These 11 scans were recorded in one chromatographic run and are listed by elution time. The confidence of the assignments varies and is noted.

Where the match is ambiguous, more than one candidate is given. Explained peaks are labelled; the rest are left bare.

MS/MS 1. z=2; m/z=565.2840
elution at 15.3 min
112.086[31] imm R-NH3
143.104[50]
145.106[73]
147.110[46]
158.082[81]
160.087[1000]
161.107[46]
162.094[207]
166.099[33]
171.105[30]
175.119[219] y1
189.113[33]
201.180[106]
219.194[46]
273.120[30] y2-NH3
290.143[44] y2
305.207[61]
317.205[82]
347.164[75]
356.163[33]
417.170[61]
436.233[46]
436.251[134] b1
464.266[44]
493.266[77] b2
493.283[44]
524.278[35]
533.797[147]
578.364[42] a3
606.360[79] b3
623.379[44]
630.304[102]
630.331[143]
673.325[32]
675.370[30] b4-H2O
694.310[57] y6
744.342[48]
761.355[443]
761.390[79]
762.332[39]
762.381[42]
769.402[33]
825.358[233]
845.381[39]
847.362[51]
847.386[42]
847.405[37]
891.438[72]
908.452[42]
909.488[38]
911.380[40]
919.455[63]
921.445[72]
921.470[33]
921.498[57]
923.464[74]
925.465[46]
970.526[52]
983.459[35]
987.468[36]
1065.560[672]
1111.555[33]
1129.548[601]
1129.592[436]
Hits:
* [iTRAQ8plex]-MGLSM[Oxidation]DR	0.90
Elemental formula: C38[13C]7H80N13[15N]O15S2 | Backbone bonds with an ion: 5 of 6 | Observed mass: 1128.553 Da

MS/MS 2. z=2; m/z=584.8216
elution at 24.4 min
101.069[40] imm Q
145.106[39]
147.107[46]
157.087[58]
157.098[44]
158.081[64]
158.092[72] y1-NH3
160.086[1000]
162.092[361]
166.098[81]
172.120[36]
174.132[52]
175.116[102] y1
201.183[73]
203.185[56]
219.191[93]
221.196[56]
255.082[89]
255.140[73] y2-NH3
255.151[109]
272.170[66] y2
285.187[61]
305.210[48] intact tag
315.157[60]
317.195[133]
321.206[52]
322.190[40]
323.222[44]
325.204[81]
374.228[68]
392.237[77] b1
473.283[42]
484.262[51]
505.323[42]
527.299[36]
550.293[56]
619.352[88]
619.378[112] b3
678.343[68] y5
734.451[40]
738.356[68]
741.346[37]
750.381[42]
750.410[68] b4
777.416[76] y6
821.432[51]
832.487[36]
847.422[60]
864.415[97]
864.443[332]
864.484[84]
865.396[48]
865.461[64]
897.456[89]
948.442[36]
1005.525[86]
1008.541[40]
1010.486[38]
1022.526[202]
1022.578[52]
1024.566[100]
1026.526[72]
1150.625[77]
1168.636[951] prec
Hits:
* [iTRAQ8plex]-SVQMFPR	0.90
Elemental formula: C45[13C]7H85N14[15N]O13S | Backbone bonds with an ion: 6 of 6 | Observed mass: 1167.629 Da

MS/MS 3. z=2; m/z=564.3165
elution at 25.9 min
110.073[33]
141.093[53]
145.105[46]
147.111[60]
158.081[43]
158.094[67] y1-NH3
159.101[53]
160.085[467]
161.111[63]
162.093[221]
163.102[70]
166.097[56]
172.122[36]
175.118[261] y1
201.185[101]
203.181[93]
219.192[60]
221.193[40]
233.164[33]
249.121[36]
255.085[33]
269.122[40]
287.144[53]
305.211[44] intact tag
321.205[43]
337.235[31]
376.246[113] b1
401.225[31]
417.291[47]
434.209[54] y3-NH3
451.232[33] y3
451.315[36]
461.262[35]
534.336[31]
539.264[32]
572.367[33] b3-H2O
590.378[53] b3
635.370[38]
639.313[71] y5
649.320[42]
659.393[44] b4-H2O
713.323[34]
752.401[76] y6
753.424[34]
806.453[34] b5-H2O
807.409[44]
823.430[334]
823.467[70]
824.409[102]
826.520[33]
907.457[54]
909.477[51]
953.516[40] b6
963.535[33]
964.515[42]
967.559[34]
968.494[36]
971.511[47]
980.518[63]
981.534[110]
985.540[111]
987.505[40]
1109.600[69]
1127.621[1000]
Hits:
* [iTRAQ8plex]-ALTSFER	0.99
Elemental formula: C43[13C]7H82N13[15N]O15 | Backbone bonds with an ion: 5 of 6 | Observed mass: 1126.618 Da

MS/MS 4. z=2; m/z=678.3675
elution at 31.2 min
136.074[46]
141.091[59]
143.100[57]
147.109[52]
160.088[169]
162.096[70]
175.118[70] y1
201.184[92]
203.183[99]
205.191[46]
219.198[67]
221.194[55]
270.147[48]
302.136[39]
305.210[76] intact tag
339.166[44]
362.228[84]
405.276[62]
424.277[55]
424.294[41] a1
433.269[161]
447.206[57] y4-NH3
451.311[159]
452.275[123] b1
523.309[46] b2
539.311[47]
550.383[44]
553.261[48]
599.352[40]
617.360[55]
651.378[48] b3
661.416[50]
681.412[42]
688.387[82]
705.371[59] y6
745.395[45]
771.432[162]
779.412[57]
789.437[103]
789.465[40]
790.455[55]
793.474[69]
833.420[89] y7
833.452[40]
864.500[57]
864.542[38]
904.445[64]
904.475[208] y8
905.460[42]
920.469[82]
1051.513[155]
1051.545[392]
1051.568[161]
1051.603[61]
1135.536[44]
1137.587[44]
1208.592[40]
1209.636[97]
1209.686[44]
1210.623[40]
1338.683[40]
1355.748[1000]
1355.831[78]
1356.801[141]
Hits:
* [iTRAQ8plex]-FAQQITGMR	0.70
Observed mass: 1354.720 Da

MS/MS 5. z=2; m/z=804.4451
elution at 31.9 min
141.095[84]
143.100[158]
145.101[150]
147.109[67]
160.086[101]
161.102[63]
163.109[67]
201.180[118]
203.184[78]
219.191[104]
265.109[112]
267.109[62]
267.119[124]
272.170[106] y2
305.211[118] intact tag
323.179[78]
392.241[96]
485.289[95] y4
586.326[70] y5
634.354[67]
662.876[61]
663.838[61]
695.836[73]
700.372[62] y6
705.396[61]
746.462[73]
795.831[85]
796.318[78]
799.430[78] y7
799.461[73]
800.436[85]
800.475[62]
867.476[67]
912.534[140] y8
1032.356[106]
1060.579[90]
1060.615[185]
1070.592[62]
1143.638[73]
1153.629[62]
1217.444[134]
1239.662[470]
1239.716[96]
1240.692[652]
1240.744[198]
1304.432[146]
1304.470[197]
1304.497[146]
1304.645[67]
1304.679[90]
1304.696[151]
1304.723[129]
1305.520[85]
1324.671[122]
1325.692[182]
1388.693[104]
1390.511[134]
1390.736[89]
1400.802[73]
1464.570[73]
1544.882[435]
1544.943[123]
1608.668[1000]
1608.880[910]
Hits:
* [iTRAQ8plex]-PM[Oxidation]FIVNTNVPR	0.90
Elemental formula: C65[13C]7H118N19[15N]O19S | Backbone bonds with an ion: 6 of 10 | Observed mass: 1606.876 Da

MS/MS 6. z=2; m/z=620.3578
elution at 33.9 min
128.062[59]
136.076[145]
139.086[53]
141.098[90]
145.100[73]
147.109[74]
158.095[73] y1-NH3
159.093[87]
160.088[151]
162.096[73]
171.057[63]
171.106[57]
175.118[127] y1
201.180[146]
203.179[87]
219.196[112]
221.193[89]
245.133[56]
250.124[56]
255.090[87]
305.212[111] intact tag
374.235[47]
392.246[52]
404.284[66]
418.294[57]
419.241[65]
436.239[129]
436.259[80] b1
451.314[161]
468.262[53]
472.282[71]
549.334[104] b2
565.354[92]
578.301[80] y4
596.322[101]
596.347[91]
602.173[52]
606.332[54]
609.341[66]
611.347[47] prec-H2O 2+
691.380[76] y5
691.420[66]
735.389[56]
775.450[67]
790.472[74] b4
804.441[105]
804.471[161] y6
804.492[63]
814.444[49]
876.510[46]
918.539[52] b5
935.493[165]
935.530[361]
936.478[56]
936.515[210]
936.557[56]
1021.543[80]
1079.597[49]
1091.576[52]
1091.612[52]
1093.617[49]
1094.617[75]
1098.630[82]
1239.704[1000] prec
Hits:
* [iTRAQ8plex]-MLIQQFR	0.90
Elemental formula: C49[13C]7H94N15[15N]O13S | Backbone bonds with an ion: 6 of 6 | Observed mass: 1238.701 Da

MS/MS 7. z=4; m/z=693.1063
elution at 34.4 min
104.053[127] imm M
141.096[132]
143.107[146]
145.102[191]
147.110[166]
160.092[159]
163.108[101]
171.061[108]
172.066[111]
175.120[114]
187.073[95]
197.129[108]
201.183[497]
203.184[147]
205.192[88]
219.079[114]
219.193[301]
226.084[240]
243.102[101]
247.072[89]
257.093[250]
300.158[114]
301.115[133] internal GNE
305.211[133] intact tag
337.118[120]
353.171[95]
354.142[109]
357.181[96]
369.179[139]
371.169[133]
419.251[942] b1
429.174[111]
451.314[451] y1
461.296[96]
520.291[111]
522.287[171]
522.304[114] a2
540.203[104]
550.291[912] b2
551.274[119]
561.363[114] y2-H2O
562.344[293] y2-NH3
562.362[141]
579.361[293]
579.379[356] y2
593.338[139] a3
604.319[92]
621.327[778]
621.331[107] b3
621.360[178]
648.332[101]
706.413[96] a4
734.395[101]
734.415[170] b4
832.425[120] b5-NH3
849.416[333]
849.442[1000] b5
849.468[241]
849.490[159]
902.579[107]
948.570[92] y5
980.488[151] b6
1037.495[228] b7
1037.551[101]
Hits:
* [iTRAQ8plex]-NMALDMGNEIDAQNQQIQK[iTRAQ8plex]	0.99
Elemental formula: C101[13C]14H193N33[15N]2O39S2 | Backbone bonds with an ion: 10 of 18 | Observed mass: 2768.396 Da

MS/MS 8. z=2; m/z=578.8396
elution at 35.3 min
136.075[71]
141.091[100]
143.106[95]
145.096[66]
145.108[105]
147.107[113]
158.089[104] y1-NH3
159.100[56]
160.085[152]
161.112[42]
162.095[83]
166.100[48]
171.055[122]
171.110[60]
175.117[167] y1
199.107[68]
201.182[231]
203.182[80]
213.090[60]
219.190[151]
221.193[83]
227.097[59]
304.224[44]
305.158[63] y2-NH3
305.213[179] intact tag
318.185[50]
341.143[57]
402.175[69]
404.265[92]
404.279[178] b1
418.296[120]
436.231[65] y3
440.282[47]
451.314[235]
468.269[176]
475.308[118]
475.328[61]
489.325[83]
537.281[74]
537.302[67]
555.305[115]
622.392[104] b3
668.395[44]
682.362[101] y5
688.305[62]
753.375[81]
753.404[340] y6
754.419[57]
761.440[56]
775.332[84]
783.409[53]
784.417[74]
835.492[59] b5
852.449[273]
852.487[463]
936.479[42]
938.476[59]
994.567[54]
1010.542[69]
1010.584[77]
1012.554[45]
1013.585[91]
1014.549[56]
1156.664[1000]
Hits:
* [iTRAQ8plex]-VAFVNFR	0.99
Elemental formula: C48[13C]7H85N14[15N]O12 | Backbone bonds with an ion: 6 of 6 | Observed mass: 1155.665 Da

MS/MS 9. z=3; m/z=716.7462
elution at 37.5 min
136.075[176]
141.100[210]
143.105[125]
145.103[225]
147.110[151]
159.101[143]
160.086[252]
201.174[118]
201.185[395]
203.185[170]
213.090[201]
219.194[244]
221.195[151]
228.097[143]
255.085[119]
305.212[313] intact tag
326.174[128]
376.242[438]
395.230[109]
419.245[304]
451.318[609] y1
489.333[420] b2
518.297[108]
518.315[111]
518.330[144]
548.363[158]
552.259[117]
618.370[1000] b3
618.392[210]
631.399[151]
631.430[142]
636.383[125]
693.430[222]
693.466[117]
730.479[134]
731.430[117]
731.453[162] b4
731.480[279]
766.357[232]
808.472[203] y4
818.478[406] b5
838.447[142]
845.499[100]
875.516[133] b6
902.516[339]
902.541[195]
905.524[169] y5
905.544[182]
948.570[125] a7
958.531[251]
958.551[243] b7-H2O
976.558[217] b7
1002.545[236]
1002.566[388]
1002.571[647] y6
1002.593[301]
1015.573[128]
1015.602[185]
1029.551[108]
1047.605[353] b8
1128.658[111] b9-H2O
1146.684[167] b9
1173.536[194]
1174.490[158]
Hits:
* [iTRAQ8plex]-ALELSGTAVPPDLEK[iTRAQ8plex]	0.99
Elemental formula: C82[13C]14H162N22[15N]2O30 | Backbone bonds with an ion: 11 of 14 | Observed mass: 2147.217 Da

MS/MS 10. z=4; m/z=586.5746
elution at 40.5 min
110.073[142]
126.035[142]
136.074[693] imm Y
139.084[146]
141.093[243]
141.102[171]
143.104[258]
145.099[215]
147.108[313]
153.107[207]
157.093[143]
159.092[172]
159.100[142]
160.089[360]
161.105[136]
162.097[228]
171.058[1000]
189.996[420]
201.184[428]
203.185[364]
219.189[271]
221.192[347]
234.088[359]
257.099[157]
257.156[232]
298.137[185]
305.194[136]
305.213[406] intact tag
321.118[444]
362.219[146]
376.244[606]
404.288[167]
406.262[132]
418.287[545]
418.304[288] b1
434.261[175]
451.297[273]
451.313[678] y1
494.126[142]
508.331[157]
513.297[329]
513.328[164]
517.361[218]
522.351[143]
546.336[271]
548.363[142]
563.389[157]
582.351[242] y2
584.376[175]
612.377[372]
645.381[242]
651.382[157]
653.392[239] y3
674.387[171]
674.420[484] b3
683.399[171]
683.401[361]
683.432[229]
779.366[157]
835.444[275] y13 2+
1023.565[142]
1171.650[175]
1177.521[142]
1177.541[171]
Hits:
* [iTRAQ8plex]-LQQPEAASGVLEYAMK[iTRAQ8plex]	0.90
Elemental formula: C90[13C]14H171N25[15N]2O31S | Backbone bonds with an ion: 5 of 15 | Observed mass: 2342.269 Da

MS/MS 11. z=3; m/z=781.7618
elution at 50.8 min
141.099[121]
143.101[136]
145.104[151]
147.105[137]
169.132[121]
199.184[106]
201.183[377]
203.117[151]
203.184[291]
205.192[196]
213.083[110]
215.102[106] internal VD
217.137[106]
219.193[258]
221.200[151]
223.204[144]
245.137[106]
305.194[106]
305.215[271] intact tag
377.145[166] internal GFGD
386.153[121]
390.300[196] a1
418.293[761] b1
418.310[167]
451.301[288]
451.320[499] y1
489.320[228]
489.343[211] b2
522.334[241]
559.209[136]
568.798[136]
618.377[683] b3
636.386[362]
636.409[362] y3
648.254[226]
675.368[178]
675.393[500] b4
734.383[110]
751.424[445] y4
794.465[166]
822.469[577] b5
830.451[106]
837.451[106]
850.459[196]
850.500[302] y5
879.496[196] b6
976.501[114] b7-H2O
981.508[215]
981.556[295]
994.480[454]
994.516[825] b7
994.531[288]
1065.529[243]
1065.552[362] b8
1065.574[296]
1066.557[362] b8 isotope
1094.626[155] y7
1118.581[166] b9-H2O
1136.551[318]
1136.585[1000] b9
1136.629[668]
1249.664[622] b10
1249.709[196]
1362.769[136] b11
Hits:
* [iTRAQ8plex]-IAEGFGDAALIMVDNAK[iTRAQ8plex]	0.99
Elemental formula: C90[13C]14H171N25[15N]2O31S | Backbone bonds with an ion: 15 of 16 | Observed mass: 2342.264 Da

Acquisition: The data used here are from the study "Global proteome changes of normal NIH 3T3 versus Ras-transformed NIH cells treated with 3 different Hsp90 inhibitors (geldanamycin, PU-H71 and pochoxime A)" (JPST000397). Organism of origin: Mus musculus. Sample details: material: cultured fibroblast cells; time: 24 h treatment; medium: DMEM with 10% fetal bovine serum; mixed in run: normal NIH-3T3 and Ras-transformed NIH-3T3 cells treated with vehicle (DMSO), geldanamycin, PU-H71 or pochoxime A. Proteins were proteolysed with trypsin. MS instrument: TripleTOF 5600.